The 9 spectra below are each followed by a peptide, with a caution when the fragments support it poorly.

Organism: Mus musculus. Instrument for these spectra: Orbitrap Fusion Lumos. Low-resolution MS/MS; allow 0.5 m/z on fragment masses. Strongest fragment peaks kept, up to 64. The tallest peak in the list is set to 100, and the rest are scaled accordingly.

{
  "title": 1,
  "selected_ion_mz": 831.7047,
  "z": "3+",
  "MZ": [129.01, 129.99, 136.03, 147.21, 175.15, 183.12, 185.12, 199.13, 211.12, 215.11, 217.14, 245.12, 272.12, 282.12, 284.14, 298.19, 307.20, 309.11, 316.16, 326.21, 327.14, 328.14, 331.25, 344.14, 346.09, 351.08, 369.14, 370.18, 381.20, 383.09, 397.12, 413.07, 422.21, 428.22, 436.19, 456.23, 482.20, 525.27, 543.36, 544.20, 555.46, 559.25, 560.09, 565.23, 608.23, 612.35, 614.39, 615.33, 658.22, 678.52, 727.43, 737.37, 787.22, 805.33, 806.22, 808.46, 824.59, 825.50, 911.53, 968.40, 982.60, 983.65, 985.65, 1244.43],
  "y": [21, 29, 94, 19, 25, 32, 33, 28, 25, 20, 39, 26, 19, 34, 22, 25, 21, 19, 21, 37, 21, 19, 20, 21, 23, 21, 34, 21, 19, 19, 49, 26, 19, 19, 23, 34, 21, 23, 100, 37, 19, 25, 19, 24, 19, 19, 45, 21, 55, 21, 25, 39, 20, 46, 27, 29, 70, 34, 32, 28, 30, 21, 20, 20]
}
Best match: no confident match

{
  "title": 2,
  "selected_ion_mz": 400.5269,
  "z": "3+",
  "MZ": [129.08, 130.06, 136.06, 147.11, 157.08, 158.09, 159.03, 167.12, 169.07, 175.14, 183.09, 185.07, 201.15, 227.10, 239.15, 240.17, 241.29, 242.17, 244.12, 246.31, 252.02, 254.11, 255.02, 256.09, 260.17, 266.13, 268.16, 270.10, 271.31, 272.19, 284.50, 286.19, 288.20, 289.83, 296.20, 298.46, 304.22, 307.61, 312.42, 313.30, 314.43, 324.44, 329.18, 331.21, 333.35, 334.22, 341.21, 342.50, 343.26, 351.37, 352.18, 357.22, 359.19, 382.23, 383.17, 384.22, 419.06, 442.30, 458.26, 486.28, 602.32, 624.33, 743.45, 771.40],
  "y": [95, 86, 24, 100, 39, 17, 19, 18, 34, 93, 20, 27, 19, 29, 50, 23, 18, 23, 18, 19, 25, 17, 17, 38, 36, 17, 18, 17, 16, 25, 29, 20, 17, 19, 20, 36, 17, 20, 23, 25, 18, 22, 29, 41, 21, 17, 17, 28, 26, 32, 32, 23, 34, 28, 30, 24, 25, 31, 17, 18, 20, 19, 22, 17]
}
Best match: VRTES(+79.97)SEALK (65%); alternatively VRTESS(+79.97)EALK (35%)
Taxon: Mus musculus
Peak labels, taking the likeliest candidate:
* 129.08 = y1-H2O or b2 2+
* 147.11 = y1
* 242.17 = y2-H2O
* 256.09 = b2
* 260.17 = y2
* 329.18 = a3
* 331.21 = y3
* 357.22 = b3
* 486.28 = b4

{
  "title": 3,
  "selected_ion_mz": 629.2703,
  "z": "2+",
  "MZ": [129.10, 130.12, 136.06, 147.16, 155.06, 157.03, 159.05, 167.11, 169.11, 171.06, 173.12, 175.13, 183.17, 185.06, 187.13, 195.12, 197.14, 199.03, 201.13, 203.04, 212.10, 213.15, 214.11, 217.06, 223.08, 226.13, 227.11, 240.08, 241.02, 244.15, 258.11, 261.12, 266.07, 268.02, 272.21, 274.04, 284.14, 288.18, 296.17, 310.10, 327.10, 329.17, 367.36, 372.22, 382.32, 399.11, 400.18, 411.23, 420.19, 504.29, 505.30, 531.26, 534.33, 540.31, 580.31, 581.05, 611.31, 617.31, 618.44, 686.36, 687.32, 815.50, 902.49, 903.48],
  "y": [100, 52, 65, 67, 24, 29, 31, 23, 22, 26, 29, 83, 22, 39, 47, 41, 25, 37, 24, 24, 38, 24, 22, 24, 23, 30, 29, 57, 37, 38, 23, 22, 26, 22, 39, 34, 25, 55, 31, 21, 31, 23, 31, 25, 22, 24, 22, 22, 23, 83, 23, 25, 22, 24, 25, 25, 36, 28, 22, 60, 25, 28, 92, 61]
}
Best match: EQSES(+79.97)LSELR (90%); alternatively EQS(+79.97)ESLSELR (10%)
PTMs: phosphorylation on S5
Chemical formula: C47H81N14O24P
Error: -2.0 ppm
Taxon: Mus musculus
Peak labels, taking the likeliest candidate:
* 157.03 = y1-H2O
* 175.13 = y1
* 240.08 = b2-H2O
* 258.11 = b2
* 288.18 = y2
* 327.10 = b3-H2O
* 504.29 = y4
* 505.30 = y4 iso1
* 580.31 = p-H3PO4 2+
* 617.31 = y5
* 686.36 = y6-H3PO4
* 687.32 = y6-H3PO4 iso1
* 815.50 = y7-H3PO4
* 902.49 = y8-H3PO4
* 903.48 = y8-H3PO4 iso1

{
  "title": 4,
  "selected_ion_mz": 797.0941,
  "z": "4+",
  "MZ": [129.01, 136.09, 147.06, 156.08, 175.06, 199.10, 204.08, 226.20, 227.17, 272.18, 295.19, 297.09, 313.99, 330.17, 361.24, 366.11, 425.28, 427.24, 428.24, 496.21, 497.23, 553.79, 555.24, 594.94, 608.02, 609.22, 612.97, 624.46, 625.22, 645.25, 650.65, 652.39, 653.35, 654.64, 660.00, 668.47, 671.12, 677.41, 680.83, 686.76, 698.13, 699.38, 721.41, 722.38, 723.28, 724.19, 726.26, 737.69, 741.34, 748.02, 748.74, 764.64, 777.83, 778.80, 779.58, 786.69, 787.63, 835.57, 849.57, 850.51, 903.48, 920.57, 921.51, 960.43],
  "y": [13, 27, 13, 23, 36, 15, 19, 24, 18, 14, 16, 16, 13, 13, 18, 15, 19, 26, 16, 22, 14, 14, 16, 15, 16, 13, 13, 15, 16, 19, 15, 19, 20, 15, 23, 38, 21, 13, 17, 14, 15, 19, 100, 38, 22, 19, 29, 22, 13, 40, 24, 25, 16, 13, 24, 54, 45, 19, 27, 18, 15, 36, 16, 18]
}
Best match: EDSSGMHHENQTYPPYS(+79.97)PQAQPQAIHR (95%)
PTMs: phosphorylation on S17
Chemical formula: C132H194N41O48PS
Error: +0.5 ppm
Taxon: Mus musculus
Peak labels:
* 136.09 = imm Y
* 175.06 = y1
* 425.28 = y3
* 496.21 = y4
* 624.46 = y5
* 677.41 = b12 2+
* 721.41 = y6
* 722.38 = y6 iso1
* 726.26 = b7-H2O or y18 3+
* 786.69 = y13 2+ or y14-H3PO4 2+
* 835.57 = y14 2+
* 849.57 = y7
* 850.51 = y7 iso1
* 903.48 = y8-NH3
* 920.57 = y8
* 921.51 = y8 iso1

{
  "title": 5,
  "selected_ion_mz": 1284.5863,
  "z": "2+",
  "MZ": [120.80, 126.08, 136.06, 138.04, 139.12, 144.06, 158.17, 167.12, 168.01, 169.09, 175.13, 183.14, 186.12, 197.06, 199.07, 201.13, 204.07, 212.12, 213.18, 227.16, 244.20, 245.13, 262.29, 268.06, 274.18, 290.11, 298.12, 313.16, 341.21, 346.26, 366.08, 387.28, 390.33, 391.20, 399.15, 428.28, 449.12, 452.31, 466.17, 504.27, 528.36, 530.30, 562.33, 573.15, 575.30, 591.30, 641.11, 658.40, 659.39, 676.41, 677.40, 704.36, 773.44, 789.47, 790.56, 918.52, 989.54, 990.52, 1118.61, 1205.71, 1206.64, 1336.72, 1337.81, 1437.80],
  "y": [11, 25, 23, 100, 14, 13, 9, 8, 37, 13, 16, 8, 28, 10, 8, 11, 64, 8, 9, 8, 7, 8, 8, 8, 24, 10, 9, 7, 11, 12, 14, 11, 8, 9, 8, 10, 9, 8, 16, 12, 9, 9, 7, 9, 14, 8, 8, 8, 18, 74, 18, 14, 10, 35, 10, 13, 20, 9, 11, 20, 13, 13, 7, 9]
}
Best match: LSYAS(+79.97)AESLETMSEAELPLGFSR (50%); alternatively LSYASAES(+79.97)LETMSEAELPLGFSR (30%); alternatively LS(+79.97)YASAESLETMSEAELPLGFSR (10%); alternatively LSYASAESLET(+79.97)MSEAELPLGFSR (10%)
Taxon: Mus musculus
Peak labels, taking the likeliest candidate:
* 136.06 = imm Y
* 158.17 = y1-NH3
* 175.13 = y1
* 183.14 = b2-H2O
* 201.13 = b2
* 244.20 = y2-H2O
* 245.13 = y2-NH3
* 262.29 = y2
* 346.26 = b3-H2O
* 391.20 = y3-H2O
* 466.17 = y4
* 504.27 = b5-H3PO4
* 562.33 = y5-NH3
* 575.30 = b6-H3PO4
* 658.40 = y6-H2O
* 659.39 = y6-NH3
* 676.41 = y6
* 677.40 = y6 iso1
* 704.36 = b7-H3PO4
* 789.47 = y7
* 790.56 = y7 iso1
* 918.52 = y8
* 989.54 = y9
* 990.52 = y9 iso1
* 1118.61 = y10
* 1205.71 = y11
* 1206.64 = y11 iso1
* 1336.72 = y12
* 1337.81 = y12 iso1
* 1437.80 = y13

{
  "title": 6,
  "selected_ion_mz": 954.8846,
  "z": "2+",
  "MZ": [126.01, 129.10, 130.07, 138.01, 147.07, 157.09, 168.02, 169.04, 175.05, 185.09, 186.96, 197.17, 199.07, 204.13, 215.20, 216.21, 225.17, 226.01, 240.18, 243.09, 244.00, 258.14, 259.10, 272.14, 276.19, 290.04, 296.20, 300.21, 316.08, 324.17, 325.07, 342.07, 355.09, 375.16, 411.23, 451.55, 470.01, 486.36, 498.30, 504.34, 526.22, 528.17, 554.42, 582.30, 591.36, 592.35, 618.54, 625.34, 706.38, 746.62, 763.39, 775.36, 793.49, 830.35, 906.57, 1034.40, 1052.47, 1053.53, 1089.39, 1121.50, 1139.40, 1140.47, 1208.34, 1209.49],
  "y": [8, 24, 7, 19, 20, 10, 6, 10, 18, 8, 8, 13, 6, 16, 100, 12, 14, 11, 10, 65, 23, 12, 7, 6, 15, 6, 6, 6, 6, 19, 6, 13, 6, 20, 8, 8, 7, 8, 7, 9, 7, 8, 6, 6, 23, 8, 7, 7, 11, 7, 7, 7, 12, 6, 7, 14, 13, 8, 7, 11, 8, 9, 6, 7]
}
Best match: ELVSSSS(+79.97)SGSDSDSEVEK (35%); alternatively ELVSSS(+79.97)SSGSDSDSEVEK (15%); alternatively ELVSS(+79.97)SSSGSDSDSEVEK (10%); alternatively ELVSSSSSGS(+79.97)DSDSEVEK (10%); alternatively something unlisted (30%)
Peak labels, taking the likeliest candidate:
* 129.10 = y1-H2O
* 147.07 = y1
* 215.20 = a2
* 225.17 = b2-H2O
* 243.09 = b2
* 258.14 = y2-H2O
* 276.19 = y2
* 324.17 = b3-H2O
* 342.07 = b3
* 375.16 = y3
* 411.23 = b4-H2O
* 486.36 = y4-H2O
* 504.34 = y4
* 591.36 = y5
* 592.35 = y5 iso1
* 706.38 = y6
* 793.49 = y7
* 1034.40 = y10-H2O
* 1052.47 = y10
* 1053.53 = y10 iso1
* 1121.50 = y11-H2O
* 1139.40 = y11
* 1208.34 = y12-H3PO4

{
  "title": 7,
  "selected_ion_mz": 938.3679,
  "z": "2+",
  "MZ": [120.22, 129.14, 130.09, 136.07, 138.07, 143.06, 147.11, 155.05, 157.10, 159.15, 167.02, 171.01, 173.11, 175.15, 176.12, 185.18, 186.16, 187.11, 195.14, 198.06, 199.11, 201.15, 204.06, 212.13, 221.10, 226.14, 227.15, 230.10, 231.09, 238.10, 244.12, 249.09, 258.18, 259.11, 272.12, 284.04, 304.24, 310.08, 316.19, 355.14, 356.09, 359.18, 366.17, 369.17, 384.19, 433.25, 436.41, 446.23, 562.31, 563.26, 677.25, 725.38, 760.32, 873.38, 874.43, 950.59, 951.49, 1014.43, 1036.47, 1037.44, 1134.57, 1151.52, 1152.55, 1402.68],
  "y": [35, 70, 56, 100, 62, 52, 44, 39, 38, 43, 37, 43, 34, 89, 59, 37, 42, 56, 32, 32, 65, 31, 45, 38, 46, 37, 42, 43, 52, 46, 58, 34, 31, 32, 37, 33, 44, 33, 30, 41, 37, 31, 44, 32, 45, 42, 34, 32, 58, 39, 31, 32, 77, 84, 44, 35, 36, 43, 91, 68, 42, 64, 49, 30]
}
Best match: FTQSYDYLT(+79.97)DEEER (99%)
PTMs: phosphorylation on T9
Chemical formula: C78H111N18O34P
Error: -1.9 ppm
Taxon: Mus musculus
Peak labels:
* 136.07 = imm Y
* 157.10 = y1-H2O
* 175.15 = y1
* 221.10 = a2
* 231.09 = b2-H2O
* 249.09 = b2
* 304.24 = y2
* 359.18 = b3-H2O
* 433.25 = y3
* 446.23 = b4-H2O
* 562.31 = y4
* 677.25 = y5
* 760.32 = y6-H3PO4
* 873.38 = y7-H3PO4
* 874.43 = y7-H3PO4 iso1
* 1036.47 = y8-H3PO4
* 1037.44 = y8-H3PO4 iso1
* 1134.57 = y8
* 1151.52 = y9-H3PO4
* 1152.55 = y9-H3PO4 iso1

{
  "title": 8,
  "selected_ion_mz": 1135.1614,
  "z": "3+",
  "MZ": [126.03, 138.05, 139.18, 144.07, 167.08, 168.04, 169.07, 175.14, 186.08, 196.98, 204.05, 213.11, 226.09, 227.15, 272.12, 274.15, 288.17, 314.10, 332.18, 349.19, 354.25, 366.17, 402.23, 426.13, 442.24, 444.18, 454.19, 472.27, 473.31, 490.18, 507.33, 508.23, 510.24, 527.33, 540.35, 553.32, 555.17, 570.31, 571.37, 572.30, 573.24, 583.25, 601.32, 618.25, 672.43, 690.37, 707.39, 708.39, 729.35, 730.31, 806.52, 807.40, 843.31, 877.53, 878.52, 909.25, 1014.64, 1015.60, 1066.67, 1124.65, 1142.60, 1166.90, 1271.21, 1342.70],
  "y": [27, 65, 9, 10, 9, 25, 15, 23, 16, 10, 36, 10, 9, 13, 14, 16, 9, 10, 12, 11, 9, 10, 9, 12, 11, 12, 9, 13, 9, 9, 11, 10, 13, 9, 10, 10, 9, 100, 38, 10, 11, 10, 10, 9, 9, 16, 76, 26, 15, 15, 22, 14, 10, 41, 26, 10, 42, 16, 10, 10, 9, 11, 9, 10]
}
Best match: GTFSDQELDAQS(+79.97)LDDEDDSLQHAVHPALNR (80%); alternatively GTFS(+79.97)DQELDAQSLDDEDDSLQHAVHPALNR (10%); alternatively GT(+79.97)FSDQELDAQSLDDEDDSLQHAVHPALNR (5%)
Taxon: Mus musculus
Peak labels, taking the likeliest candidate:
* 175.14 = y1
* 272.12 = y2-NH3
* 288.17 = b3-H2O
* 354.25 = y6 2+
* 402.23 = y3
* 473.31 = y4
* 490.18 = b5-H2O
* 553.32 = y5-NH3
* 570.31 = y5
* 571.37 = y5 iso1
* 618.25 = b6-H2O
* 690.37 = y6-NH3
* 707.39 = y6
* 708.39 = y6 iso1
* 806.52 = y7
* 807.40 = y7 iso1
* 877.53 = y8
* 878.52 = y8 iso1
* 909.25 = y16 2+
* 1014.64 = y9
* 1015.60 = y9 iso1
* 1124.65 = y10-H2O
* 1142.60 = y10
* 1271.21 = y23-H3PO4 2+
* 1342.70 = y12

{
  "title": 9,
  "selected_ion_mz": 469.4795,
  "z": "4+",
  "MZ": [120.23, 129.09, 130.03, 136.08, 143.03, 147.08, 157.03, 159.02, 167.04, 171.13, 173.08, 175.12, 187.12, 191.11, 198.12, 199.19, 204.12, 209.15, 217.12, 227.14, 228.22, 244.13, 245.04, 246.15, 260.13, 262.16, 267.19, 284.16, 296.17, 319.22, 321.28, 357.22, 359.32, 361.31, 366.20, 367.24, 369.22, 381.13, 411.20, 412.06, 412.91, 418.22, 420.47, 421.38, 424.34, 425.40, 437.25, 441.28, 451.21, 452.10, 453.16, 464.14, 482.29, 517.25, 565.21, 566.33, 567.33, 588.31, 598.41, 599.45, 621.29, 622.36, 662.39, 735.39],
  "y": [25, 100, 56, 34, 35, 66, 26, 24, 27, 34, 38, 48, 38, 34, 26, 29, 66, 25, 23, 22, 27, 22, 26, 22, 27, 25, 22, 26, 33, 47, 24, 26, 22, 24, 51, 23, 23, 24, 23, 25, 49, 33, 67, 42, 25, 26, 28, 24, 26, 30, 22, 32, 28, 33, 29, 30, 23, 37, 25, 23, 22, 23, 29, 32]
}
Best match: KSPAINFHHT(+79.97)PFVDGK (75%); alternatively KS(+79.97)PAINFHHTPFVDGK (25%)
Taxon: Mus musculus
Peak labels, taking the likeliest candidate:
* 120.23 = imm F
* 129.09 = y1-H2O
* 147.08 = y1
* 198.12 = b2-H2O
* 204.12 = y2
* 319.22 = y3
* 418.22 = y4
* 517.25 = b9 2+
* 565.21 = y5
* 662.39 = y6